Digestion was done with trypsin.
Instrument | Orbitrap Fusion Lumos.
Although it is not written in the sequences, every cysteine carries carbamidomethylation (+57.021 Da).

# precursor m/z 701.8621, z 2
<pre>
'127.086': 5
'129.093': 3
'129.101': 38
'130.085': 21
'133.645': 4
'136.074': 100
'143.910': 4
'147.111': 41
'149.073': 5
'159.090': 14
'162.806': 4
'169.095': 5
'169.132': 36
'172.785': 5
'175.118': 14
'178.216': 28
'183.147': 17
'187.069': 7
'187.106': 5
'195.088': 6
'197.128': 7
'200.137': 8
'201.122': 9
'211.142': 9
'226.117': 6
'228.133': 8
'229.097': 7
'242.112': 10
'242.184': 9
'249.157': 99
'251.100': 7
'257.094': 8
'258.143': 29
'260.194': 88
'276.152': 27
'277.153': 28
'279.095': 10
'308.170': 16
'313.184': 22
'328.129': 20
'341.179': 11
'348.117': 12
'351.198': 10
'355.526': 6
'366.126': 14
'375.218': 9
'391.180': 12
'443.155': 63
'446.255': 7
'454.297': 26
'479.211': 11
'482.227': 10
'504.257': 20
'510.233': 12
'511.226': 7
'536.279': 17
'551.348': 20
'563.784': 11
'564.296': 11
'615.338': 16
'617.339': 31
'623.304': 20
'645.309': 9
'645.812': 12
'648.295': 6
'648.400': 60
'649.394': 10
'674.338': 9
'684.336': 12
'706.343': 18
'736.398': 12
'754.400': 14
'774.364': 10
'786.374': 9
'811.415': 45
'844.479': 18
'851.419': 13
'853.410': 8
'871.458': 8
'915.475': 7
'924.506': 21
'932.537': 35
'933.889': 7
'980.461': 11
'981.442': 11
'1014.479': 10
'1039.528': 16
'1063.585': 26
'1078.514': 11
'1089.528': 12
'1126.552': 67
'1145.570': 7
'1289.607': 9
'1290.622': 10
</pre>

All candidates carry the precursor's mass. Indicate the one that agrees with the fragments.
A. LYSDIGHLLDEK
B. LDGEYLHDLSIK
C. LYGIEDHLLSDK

(A)

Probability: 99%
What each peak is: imm(Y) 136.074, a2 249.157, y10 1126.552, y7 811.415, y1 147.111, y1-H2O 129.101, y5 617.339, y2-H2O 258.143, b2 277.153, y2 276.152, y8 924.506, y1-NH3 130.085, y4 504.257, IGH internal 308.170, y9 1039.528, y6 754.400, YSD internal 366.126, y11++ 13C 645.812, y6-H2O 736.398, YSD-H2O internal 348.117, y3 391.180, b10++ 564.296, y10++ 563.784, b4 479.211, b7 786.374, y11++ 645.309, y11 1289.607